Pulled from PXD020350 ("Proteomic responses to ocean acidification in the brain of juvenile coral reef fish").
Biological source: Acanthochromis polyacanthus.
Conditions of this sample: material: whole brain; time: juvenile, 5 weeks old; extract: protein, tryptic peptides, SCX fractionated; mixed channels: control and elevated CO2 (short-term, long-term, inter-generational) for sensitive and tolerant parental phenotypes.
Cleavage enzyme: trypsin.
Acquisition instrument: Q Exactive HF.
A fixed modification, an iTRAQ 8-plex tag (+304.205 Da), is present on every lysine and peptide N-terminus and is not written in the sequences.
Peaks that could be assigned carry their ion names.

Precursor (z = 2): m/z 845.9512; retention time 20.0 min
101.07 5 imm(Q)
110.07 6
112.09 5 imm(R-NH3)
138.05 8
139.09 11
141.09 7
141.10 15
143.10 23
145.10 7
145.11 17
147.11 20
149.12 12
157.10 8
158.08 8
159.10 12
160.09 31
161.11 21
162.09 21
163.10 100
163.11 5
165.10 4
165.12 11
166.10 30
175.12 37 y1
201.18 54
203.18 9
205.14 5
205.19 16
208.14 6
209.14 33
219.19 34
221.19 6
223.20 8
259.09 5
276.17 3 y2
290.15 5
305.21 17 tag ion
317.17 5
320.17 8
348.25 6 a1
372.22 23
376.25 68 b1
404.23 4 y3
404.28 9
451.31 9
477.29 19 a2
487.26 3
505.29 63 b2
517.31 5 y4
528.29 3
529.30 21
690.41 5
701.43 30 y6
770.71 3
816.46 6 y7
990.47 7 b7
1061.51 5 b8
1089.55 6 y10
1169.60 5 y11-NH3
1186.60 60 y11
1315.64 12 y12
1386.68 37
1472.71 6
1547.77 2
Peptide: AEPGSEDAILQTR
Confidence in the match: very strong, 99%
Alternative assignments: none close
PTMs: only the fixed ones | Error: +2.3 ppm | Intensity explained: 34% | Backbone bonds with an ion: 10 of 12 | Measured neutral mass: 1689.888 Da | Order not fixed by the main ion series: G4-E6